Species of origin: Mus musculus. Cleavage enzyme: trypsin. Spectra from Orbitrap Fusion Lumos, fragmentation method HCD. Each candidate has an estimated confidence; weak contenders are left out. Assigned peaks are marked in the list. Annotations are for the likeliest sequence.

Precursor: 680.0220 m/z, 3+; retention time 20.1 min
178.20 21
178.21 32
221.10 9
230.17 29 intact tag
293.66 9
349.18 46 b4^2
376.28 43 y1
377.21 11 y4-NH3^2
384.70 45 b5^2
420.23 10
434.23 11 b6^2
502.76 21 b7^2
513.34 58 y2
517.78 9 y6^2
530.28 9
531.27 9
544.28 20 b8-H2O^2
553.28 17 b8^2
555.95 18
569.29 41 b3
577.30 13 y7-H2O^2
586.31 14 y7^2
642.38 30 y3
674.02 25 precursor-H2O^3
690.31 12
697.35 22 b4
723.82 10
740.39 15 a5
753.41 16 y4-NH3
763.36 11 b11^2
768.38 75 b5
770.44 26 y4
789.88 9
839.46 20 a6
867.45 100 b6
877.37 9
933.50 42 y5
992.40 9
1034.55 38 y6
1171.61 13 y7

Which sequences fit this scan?
(tmt)-SHDQAVHTYQEHK(tmt) (confidence 0.99)

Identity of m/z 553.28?
The peak at m/z 553.28 is the ion b8^2, which here means the first 8 residues (SHDQAVHT), charge 2+.

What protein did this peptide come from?
Leukotriene A-4 hydrolase (Lta4h, P24527), residues 581 to 593.

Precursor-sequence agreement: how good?
Error +0.4 ppm vs. calculated m/z 680.0217.